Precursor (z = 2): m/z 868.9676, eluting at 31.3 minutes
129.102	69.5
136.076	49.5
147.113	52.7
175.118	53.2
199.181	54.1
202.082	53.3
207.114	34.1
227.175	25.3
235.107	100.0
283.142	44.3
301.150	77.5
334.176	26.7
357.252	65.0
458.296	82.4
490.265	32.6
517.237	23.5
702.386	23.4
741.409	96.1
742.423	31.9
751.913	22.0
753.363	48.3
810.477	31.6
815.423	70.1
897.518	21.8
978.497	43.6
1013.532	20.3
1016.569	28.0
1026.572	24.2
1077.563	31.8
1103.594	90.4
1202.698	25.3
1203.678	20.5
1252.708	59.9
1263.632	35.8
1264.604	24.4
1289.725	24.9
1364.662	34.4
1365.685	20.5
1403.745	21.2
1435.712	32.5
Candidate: YAVNSVSFKPADTPLK
Match confidence: secure, 99%
Molecular formula: C80H125N19O24; Calculated mass: 1735.9145 Da; Bond coverage: 10 of 15; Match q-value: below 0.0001
Annotation:
mz,ion
129.102,y1-H2O
136.076,Imm-Y
147.113,y1
207.114,a2
235.107,b2
334.176,b3
357.252,y3
458.296,y4
517.237,b5-H2O
702.386,y13 2+
741.409,y7
751.913,y14 2+
978.497,b9-H2O
1016.569,y9
1103.594,y10
1202.698,y11
1289.725,y12
1403.745,y13
Probably mixed in: NSVATGEVYPLDSEVR (2+, m/z 868.43): y1 175.118, b2 202.082, b3 301.150, y4 490.265, y7 815.423, y9 1077.563, y12 1364.662, y13 1435.712

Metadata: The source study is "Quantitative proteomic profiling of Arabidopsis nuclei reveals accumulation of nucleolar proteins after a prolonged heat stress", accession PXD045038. The sample was prepared from Arabidopsis thaliana. Sample conditions: strain: Col-0; material: seedling nuclei; time: 15-day-old seedlings; medium: MS medium with 1% sucrose; extract: nuclear protein extract. Digestion protease: trypsin. Mass spectrometer used: Q Exactive Plus.